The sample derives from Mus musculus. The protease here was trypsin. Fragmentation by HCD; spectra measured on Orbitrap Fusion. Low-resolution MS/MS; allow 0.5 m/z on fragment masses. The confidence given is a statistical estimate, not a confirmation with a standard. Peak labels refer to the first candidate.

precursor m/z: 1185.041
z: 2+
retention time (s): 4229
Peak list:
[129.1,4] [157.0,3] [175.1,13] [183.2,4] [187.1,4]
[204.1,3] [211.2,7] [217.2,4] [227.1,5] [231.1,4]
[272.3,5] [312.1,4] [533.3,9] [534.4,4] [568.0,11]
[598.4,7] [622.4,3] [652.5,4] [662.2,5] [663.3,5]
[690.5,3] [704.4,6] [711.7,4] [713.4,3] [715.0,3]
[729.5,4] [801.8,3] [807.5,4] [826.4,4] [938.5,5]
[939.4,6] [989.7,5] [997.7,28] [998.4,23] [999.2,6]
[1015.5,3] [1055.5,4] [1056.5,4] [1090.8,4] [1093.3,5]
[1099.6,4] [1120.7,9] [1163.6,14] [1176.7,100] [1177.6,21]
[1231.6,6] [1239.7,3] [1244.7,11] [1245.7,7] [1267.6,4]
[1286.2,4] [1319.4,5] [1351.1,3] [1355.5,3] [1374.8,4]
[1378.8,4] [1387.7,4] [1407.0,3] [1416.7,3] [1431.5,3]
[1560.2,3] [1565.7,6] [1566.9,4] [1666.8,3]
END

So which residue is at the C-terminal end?
Arginine (R)

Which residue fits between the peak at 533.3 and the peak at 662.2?
The gap comes to 128.9. The residue that fits is glutamate (E), residue mass 129.0.

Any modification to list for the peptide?
No, there is none to report.

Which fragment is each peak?
| m/z | ion |
|---|---|
| 175.1 | y1 |
| 533.3 | y4 |
| 662.2 | y5 |
| 938.5 | y7 |
| 1267.6 | y10 |
| 997.7 | y17++ |
| 1120.7 | y19++ |
| 704.4 | b6 |
| 1015.5 | b9 |
| 1231.6 | b11 |
| 1431.5 | b13 |
| 272.3 | y2-NH3 |
| 998.4 | b9-NH3 |
| 534.4 | y4 isotope |

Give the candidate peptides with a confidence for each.
1. EMDTARTPLSEAEFEEIMNR: firm

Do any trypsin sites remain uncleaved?
1, after R6.